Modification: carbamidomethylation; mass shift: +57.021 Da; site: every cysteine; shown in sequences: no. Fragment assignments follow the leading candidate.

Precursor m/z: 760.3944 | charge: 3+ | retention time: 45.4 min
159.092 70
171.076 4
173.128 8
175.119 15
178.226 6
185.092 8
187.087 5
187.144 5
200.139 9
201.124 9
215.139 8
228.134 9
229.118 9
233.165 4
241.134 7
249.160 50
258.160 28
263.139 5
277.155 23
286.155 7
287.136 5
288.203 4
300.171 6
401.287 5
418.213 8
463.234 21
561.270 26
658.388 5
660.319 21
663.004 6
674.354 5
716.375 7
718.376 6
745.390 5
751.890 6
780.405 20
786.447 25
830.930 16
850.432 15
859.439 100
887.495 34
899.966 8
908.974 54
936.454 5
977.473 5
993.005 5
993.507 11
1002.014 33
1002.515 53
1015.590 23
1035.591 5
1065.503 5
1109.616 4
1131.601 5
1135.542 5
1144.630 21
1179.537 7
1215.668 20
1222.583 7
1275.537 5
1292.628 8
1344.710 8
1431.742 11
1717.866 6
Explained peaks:
  159.092 imm W
  175.119 y1
  249.160 a2
  258.160 int. WV-28
  277.155 b2
  286.155 int. WV
  287.136 int. GTGA
  288.203 y2
  300.171 int. LW
  401.287 y3
  463.234 b3
  658.388 y5
  716.375 y13^2
  751.890 y14^2
  780.405 y15^2
  786.447 y7
  830.930 y16^2
  850.432 y17-18^2
  859.439 y17^2
  887.495 y8
  899.966 y18-18^2
  908.974 y18^2
  993.005 y19-18^2
  993.507 y19-17^2
  1002.014 y19^2
  1002.515 y19^2 M+1
  1015.590 y9
  1135.542 b11
  1144.630 y10
  1215.668 y11
  1344.710 y12
  1431.742 y13
  1717.866 y17
Sequence: YLWVGTGASEAEKTGAQELLR
Certainty: very strong, 99%
Modifications: none | Formula: C101H159N27O33 | Mass error: +0.9 ppm | Intensity explained: 76% | Bond coverage: 17 of 20 | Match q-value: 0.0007 | Protein match: Gelsolin (GSN, P06396) | Species: Homo sapiens | Residues whose order the peaks leave open: Y1-L2, G15-A16, Q17-E18

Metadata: Sample source (organism): Homo sapiens. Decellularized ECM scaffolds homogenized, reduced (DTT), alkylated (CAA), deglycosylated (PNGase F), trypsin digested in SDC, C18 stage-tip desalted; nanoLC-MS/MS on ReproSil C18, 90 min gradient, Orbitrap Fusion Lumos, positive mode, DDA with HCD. Protease for the digest: trypsin. Fragmentation was carried out by HCD, with Orbitrap Fusion Lumos as the instrument.